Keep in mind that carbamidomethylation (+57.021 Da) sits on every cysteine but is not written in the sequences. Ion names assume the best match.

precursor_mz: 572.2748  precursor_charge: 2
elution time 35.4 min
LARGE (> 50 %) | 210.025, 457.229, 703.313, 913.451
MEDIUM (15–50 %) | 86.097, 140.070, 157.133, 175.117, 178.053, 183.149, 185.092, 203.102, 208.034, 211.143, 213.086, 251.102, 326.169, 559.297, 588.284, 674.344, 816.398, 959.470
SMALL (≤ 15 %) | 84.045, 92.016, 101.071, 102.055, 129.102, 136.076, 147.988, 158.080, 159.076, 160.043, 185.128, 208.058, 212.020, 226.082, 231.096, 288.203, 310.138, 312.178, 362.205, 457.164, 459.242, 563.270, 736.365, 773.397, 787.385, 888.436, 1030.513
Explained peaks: 175.117: y1 +R; 312.178: y2 +H; 459.242: y3 +F; 588.284: y4 +E; 703.313: y5 +D; 816.398: y6 +L; 913.451: y7 +P; 457.229: y7 2+; 231.096: b2 +ET; 213.086: b2-H2O; 310.138: b3-H2O; 102.055: a1; 203.102: a2; 563.270: parent-H2O 2+; 183.149: int. PL-CO; 211.143: int. PL; 326.169: int. PLD; 84.045: immonium E-H2O; 86.097: immonium L/I
Rank 1: ETPLDEFHR
Confidence: very high, 99%
Precursor mass error: -0.5 ppm | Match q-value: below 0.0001 | Source protein: Protein translocase subunit SecA (secA, A0A9R0NSB5) | Protein's organism: Amycolatopsis mediterranei

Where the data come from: The sample was prepared from Amycolatopsis mediterranei S699. Sample details: material: cells. The proteins had been digested by trypsin. Run on Q Exactive.